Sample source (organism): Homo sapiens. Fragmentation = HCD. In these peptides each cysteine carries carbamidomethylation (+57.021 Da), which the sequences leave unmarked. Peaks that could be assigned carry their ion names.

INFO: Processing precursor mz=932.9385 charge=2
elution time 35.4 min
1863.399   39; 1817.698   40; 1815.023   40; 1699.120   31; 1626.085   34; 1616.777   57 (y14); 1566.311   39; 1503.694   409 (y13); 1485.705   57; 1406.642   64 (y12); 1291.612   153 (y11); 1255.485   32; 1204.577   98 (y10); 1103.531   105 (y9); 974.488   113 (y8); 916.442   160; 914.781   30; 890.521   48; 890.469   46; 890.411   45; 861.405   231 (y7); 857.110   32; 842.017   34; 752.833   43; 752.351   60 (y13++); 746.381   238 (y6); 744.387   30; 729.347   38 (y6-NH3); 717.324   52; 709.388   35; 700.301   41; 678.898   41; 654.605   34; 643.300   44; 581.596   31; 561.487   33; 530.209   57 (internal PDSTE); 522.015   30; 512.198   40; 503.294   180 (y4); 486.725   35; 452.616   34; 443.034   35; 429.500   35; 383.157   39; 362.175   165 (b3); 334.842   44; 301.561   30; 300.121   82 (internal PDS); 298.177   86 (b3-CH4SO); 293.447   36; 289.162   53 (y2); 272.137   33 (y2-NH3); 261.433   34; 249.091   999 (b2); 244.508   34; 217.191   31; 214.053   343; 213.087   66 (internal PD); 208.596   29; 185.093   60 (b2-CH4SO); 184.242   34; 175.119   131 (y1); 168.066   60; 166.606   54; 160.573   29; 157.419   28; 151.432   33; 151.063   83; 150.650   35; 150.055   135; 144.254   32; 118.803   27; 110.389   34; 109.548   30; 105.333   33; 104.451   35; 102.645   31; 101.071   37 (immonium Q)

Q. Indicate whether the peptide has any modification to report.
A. Yes. To report: oxidation on M2.

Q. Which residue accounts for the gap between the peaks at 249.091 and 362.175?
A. The residue matching the gap of 113.084 is leucine or isoleucine (L/I), residue mass 113.084.

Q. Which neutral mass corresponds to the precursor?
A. Multiplying (m/z − 1.00728) by 2 gives a neutral mass of 1863.862 Da.

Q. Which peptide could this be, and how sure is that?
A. TM(ox)LPDSTEIDQDTINR
Assignment confidence: 99%

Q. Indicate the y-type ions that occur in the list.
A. y1, y2, y4, y6, y7, y8, y9, y10, y11, y12, y13 and y14.

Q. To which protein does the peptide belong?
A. Collagen alpha-2(VI) chain (COL6A2, P12110), residues 218 to 233.